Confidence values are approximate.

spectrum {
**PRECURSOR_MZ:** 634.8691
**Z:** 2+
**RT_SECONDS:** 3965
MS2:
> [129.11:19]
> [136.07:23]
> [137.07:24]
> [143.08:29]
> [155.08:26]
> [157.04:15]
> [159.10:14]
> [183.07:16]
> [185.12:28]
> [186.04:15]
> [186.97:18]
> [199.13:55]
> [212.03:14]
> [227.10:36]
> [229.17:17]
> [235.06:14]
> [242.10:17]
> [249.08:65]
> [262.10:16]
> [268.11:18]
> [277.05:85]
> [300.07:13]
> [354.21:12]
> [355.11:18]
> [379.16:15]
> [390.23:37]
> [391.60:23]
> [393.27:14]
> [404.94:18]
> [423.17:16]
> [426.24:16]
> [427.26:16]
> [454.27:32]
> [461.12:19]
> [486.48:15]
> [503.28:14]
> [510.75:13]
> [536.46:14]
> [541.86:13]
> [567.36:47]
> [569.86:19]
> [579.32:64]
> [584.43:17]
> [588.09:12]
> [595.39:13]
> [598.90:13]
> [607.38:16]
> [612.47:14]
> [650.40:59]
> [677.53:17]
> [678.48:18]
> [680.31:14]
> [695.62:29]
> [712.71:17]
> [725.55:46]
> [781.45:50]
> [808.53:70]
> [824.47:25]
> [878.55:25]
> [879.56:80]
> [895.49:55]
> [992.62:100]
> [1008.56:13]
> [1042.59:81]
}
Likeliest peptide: FELALQLGELK(+8) (confidence 0.99)
PTMs: a heavy SILAC label on K11 | Formula: C53[13C]6H97N11[15N]2O17 | Explained intensity: 35% | Order not fixed by the main ion series: F1-E2, L5-Q6, G8-E9
Peak assignments:
- y1-H2O, 137.07
- y1, 155.08
- a2, 249.08
- y2, 268.11
- b2, 277.05
- b3, 390.23
- y7++, 404.94
- y4, 454.27
- b4, 461.12
- y5, 567.36
- y7, 808.53
- y8, 879.56
- y9, 992.62

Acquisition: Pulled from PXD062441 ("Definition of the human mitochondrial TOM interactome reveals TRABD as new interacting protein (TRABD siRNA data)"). Sample: Homo sapiens. Recorded for this sample: strain: HEK293 Flp-In T-REx; material: whole cell lysate; medium: SILAC DMEM high glucose with 10% dialyzed FBS; time: 72 h after siRNA transfection; silac mix: TRABD siRNA versus non-targeting siRNA. Proteolysis was carried out with trypsin. The fragmentation method was HCD, and the measurements were made on Orbitrap Ascend. Low-resolution MS/MS; allow 0.5 m/z on fragment masses.